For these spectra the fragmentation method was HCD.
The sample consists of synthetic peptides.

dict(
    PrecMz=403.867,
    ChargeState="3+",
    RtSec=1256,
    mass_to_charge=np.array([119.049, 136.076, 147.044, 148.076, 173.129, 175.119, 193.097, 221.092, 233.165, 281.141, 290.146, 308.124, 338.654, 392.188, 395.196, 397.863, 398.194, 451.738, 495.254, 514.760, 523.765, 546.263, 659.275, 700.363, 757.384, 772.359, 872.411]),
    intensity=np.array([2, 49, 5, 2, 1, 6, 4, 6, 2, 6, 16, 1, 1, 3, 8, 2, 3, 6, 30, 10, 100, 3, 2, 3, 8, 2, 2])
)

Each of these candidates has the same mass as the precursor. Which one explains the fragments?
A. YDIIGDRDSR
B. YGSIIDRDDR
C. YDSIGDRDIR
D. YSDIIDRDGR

Select B (YGSIIDRDDR).

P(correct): 99%
Fragment annotation: immonium Y (136.076); y1 (175.119); a2 (193.097); b2 (221.092); y4^2 (281.141); y2 (290.146); b3 (308.124); y5^2 (338.654); y6^2 (395.196); precursor-18^3 (397.863); precursor-17^3 (398.194); y7^2 (451.738); y8^2 (495.254); y9-18^2 (514.760); y9^2 (523.765); y5-17 (659.275); y6-17 (772.359)